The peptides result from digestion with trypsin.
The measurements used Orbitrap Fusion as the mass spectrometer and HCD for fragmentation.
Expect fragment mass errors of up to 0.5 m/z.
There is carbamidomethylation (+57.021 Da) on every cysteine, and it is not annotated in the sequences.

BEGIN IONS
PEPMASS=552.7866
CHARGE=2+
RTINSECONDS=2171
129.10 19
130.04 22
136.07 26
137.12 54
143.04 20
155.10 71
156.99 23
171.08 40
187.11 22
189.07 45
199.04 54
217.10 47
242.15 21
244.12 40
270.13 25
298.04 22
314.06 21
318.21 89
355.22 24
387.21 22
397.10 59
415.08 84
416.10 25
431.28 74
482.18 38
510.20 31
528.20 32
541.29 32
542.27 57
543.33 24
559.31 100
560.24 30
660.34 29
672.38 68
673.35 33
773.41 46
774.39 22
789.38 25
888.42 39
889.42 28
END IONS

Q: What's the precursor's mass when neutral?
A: 1103.559 Da, which is the difference m/z − 1.00728 multiplied by 2.

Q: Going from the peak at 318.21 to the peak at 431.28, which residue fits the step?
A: The spacing comes out at 113.07. That corresponds to leucine or isoleucine (L/I), residue mass 113.08.

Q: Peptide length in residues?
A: Length: 9 residues.

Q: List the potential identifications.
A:
* ESDTIQLYK[Label:13C(6)15N(2)]: firm

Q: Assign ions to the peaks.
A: 155.10 [y(1) +K[Label:13C(6)15N(2)]] | 318.21 [y(2) +Y] | 431.28 [y(3) +L] | 559.31 [y(4) +Q] | 672.38 [y(5) +I] | 773.41 [y(6) +T] | 387.21 [y(6)++] | 888.42 [y(7) +D] | 217.10 [b(2) +ES] | 137.12 [y(1)-H2O] | 199.04 [b(2)-H2O] | 314.06 [b(3)-H2O] | 415.08 [b(4)-H2O] | 528.20 [b(5)-H2O] | 189.07 [a(2)] | 136.07 [Imm-Y] | 416.10 [b(4)-H2O iso1] | 560.24 [y(4) iso1] | 673.35 [y(5) iso1] | 774.39 [y(6) iso1] | 889.42 [y(7) iso1]

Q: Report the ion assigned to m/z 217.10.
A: The peak at m/z 217.10 is the ion b(2), which here means the first 2 residues (ES), charge 1+.

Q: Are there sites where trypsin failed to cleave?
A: The peptide contains none.

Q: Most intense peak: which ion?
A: The ion at m/z 559.31 is y(4), corresponding to the last 4 residues (QLYK), charge 1+.